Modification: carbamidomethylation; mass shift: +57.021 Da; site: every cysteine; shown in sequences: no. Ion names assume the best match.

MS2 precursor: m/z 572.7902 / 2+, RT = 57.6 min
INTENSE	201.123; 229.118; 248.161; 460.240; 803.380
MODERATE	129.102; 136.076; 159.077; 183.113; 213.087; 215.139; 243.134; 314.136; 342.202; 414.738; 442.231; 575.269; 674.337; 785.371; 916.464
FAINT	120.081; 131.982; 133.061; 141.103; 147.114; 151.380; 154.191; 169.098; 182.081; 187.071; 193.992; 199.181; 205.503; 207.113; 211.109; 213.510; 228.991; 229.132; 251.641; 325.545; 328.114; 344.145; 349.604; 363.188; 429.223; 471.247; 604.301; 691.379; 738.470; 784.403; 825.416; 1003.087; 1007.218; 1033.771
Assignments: 147.114 [y1 +K] | 248.161 [y2 +T] | 363.188 [y3 +D] | 460.240 [y4 +P] | 575.269 [y5 +D] | 674.337 [y6 +V] | 803.380 [y7 +E] | 916.464 [y8 +I] | 229.118 [b2 +DI] | 342.202 [b3 +I] | 471.247 [b4 +E] | 129.102 [y1-H2O] | 442.231 [y4-H2O] | 785.371 [y7-H2O] | 211.109 [b2-H2O] | 201.123 [a2] | 213.087 [int. DP] | 215.139 [int. IE-CO] | 243.134 [int. IE] | 314.136 [int. PDT] | 328.114 [int. DPD] | 344.145 [int. EVD]
Putative IDs: {"DIIEVDPDTK": "99%"}
Elemental formula: C49H81N11O20 | Precursor error: -0.1 ppm | Matched intensity: 80% | Bonds covered: 8 of 9 | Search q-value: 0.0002 | Protein: Small ribosomal subunit protein eS17 (LOC113506555, A0A7E5WY31) | Position in protein: 94-103 | Organism: Trichoplusia ni | Order not shown by the fragments: D1-I2

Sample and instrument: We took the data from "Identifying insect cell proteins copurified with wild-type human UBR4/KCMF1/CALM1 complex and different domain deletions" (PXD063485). The biological material was derived from Trichoplusia ni. Complexes overexpressed in High Five cells, purified by HisTrap and size-exclusion chromatography; in-solution urea denaturation, DTT/IAA, digestion with trypsin, LysC or AspN (semi-specific N-terminal search); Orbitrap Exploris 480. Sample details: strain: High Five cells; material: purified recombinant human UBR4/KCMF1/CALM1 complex with copurified insect proteins; extract: HisTrap affinity and size-exclusion purification. Digestion enzyme: Asp-N. MS2 spectra: HCD, acquired on Orbitrap Exploris 480.